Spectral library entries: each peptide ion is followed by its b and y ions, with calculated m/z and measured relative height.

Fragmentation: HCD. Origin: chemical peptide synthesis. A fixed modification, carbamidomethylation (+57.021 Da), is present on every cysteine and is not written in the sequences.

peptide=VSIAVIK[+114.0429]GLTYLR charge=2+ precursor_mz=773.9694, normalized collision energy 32
- 175.119		100 [y1]
- 187.108		100 [b2]
- 288.203		60 [y2]
- 300.192		140 [b3]
- 371.229		500 [b4]
- 451.266		120 [y3]
- 470.297		150 [b5]
- 482.782		80 [y7²⁺]
- 539.324		180 [y8²⁺]
- 552.314		180 [y4]
- 583.381		30 [b6]
- 588.859		70 [y9²⁺]
- 624.377		100 [y10²⁺]
- 665.398		90 [y5]
- 680.919		40 [y11²⁺]
- 722.420		1000 [y6]
- 724.435		20 [y12²⁺]
- 825.519		40 [b7]
- 964.557		860 [y7]
- 1077.641		990 [y8]
- 1176.710		580 [y9]
- 1247.747		420 [y10]
- 1360.831		40 [y11]

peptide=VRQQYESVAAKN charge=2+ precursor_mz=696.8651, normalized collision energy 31
- 261.156		403 [y2]
- 332.193		182 [y3]
- 402.704		39 [b6²⁺]
- 403.230		143 [y4]
- 446.220		143 [b7²⁺]
- 495.754		104 [b8²⁺]
- 531.272		169 [b9²⁺]
- 566.791		39 [b10²⁺]
- 589.330		52 [y6]
- 630.838		52 [b11²⁺]
- 675.357		39 [b5]
- 804.400		130 [b6]
- 891.432		195 [b7]
- 990.500		390 [b8]
- 1061.537		649 [b9]
- 1132.575		1000 [b10]

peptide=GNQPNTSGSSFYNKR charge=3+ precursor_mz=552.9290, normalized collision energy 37
- 172.072		980 [b2]
- 175.119		460 [y1]
- 290.664		80 [y4²⁺]
- 300.130		270 [b3]
- 303.214		180 [y2]
- 364.198		140 [y5²⁺]
- 407.714		220 [y6²⁺]
- 417.257		440 [y3]
- 451.230		170 [y7²⁺]
- 479.741		460 [y8²⁺]
- 511.226		30 [b5]
- 523.257		490 [y9²⁺]
- 573.781		370 [y10²⁺]
- 580.320		760 [y4]
- 630.802		320 [y11²⁺]
- 679.328		730 [y12²⁺]
- 727.389		490 [y5]
- 814.421		620 [y6]
- 843.359		20 [b9]
- 901.453		390 [y7]
- 958.474		1000 [y8]
- 1045.506		950 [y9]
- 1146.554		770 [y10]
- 1260.597		400 [y11]